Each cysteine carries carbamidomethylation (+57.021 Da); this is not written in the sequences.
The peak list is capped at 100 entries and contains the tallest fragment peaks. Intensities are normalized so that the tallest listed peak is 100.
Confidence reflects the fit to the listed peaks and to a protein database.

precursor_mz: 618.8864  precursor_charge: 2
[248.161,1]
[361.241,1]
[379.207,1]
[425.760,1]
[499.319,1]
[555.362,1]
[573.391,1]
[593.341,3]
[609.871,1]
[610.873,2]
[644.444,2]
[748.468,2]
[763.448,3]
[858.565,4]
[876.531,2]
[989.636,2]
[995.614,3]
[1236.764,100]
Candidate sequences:
1. GALHK[hydroxyisobutyryl]AVILTK (good)
Mods: hydroxyisobutyrylation on K5; Calculated monoisotopic mass: 1235.7602 Da; Mass error: -1.5 ppm; Intensity explained: 93%; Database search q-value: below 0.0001; Observed mass: 1235.758 Da
Labelled peaks: y2 248.161, y3 361.241, y5 573.391, y6 644.444, y7 858.565, y8 995.614, b4 379.207, b5 593.341, b7 763.448, b8 876.531, p-H2O^2 609.871, p 1236.764

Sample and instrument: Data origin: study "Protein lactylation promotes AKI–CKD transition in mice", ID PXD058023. The origin of the sample is Mus musculus. Sample details: material: kidney. The enzyme used for digestion was trypsin. Mass spectrometer used: timsTOF Pro. Fragment peaks have been charge-reduced to 1+ wherever their charge could be determined.